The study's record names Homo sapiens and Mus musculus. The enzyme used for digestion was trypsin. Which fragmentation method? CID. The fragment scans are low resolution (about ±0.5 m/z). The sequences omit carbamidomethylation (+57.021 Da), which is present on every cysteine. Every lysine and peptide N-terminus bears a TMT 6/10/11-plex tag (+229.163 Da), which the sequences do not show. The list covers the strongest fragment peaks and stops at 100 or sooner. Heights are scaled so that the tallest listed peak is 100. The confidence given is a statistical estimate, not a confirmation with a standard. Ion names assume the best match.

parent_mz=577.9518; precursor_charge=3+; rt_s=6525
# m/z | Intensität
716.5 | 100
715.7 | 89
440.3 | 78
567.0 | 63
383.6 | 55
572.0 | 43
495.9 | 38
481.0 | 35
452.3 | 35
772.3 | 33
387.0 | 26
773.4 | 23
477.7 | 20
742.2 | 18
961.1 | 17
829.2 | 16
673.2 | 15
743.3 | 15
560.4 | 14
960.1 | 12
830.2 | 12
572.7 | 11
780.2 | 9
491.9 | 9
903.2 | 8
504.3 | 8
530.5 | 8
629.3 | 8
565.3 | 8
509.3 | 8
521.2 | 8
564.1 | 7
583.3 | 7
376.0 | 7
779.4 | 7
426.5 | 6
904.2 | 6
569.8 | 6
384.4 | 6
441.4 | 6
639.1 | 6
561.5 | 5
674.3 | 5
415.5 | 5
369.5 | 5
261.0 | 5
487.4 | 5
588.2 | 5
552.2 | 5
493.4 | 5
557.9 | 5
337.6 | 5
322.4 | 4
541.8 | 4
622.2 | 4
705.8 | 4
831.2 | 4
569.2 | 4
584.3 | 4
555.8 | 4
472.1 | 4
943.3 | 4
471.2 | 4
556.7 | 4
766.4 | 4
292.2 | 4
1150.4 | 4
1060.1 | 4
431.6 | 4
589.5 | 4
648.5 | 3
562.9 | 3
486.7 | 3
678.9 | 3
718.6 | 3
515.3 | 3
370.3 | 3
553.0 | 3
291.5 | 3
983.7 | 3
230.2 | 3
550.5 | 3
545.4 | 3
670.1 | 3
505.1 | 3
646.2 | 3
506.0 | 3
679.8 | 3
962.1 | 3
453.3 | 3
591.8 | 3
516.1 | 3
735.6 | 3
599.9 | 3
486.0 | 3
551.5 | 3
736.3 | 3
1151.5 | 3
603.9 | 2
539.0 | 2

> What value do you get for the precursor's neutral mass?
M = (m/z − 1.00728) × 3 = 1730.834 Da.

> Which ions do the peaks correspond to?
742.2 is y5, 829.2 is y6 +S, 960.1 is y7 +M, 481.0 is y7^2, 560.4 is b3 +SNE, 673.2 is b4 +L, 772.3 is b5 +V, 903.2 is b6 +M, 452.3 is b6^2, 495.9 is b7^2 +S, 1150.4 is b8 +C, 567.0 is b8-18^2, 572.0 is parent-18^3, 561.5 is b3 isotope, 674.3 is b4 isotope, 1151.5 is b8 isotope

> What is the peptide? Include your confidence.
1) SNELVMSCPYFR: 0.99

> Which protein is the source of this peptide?
Signal-induced proliferation-associated 1-like protein 1 (SIPA1L1, O43166, Homo sapiens), residues 407 to 418; it is shared, with other genes numbering 1.

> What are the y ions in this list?
y5, y6 and y7.

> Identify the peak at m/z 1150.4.
The peak at m/z 1150.4 is assigned to b8, which represents the first 8 residues (SNELVMSC), charge 1+.

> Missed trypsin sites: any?
The peptide contains none.